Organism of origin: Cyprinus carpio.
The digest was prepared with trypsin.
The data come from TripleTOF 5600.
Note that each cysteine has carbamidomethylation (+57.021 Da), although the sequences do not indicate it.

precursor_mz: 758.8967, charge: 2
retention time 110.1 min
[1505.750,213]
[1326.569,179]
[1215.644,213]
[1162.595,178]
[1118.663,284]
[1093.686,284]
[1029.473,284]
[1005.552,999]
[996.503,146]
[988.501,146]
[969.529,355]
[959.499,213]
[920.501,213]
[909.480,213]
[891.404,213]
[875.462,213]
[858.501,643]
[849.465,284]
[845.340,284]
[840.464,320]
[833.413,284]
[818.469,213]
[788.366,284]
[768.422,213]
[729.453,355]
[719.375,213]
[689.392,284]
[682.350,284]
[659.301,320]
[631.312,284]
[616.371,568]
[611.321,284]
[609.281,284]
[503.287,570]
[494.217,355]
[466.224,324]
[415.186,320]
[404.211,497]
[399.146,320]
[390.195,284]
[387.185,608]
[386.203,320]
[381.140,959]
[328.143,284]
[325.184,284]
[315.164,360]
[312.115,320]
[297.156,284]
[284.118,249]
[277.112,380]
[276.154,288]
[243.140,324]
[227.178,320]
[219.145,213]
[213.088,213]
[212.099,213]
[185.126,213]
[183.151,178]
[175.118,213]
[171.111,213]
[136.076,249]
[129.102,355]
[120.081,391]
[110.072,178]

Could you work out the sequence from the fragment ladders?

The precursor at m/z 758.8967, charge 2+, has a neutral mass of 1515.779 Da.

y ladder, starting at 19.018 for water plus a proton, read from the C-terminus:
y2 276.154: +257.136 = tentatively A + W, or E + K, or R + T, order unknown
y3 404.211: +128.057 = Q
y4 503.287: +99.076 = V
y5 616.371: +113.084 = L/I
y6 729.453: +113.082 = L/I
y7 858.501: +129.048 = E
y8 1005.552: +147.051 = F
The whole peptide (MH+) lies 511.23 above the last y ion, matching a gap, left open

b series, read from the N-terminus, starting from a proton (1.007):
b? 312.115: +311.108 = a gap, left open
b? 399.146: +87.031 = S
b? 659.301: +260.155 = tentatively F + L/I, order unknown

Given the precursor mass, the b ion at 399.146 and the y ion at 1005.552 break bonds that are 113.10 apart: L/I

Putting the steps together: <311.108>SLFELLVQ<257.136>. This is not a full sequence. Any L could be I.

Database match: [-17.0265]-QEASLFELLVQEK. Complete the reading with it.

[-17.0265]-QEA weighs 311.112, for the gap of 311.108.
EK weighs 257.138, for the gap of 257.136.
Whole peptide: calculated 1515.782 Da, measured 1515.779.

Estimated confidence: 99%
Ion assignments:
* 276.154 = y2
* 404.211 = y3
* 503.287 = y4
* 616.371 = y5
* 729.453 = y6
* 858.501 = y7
* 1005.552 = y8
* 1118.663 = y9
* 312.115 = b3
* 399.146 = b4
* 659.301 = b6
* 129.102 = y1-H2O
* 386.203 = y3-H2O
* 387.185 = y3-NH3
* 381.140 = b4-H2O
* 494.217 = b5-H2O
* 996.503 = b9-H2O
* 213.088 = a2
* 284.118 = a3
* 120.081 = imm(F)